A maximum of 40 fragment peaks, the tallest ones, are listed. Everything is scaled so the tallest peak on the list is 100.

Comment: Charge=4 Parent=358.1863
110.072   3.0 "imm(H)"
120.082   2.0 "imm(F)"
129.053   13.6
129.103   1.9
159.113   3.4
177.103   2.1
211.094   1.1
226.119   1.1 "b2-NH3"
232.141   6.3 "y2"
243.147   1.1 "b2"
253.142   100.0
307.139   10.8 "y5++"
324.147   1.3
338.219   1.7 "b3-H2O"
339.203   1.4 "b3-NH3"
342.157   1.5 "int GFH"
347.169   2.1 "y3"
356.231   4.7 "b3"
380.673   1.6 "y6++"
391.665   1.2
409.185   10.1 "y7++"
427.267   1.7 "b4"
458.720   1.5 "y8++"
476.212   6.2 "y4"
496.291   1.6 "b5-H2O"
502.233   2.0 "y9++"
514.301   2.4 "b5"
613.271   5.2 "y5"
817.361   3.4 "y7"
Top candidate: KNIASVGFHEDGR, 0.99
Modified residues: none
Formula: C61H96N20O20
Monoisotopic mass: 1428.7110 Da
Mass error: +3.6 ppm
Bond coverage: 10 of 12
Protein: Target of rapamycin complex subunit LST8 (MLST8, Q9BVC4)
Location: 86-98
Taxon: Homo sapiens

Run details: The sample is from Homo sapiens. Fragmentation = HCD.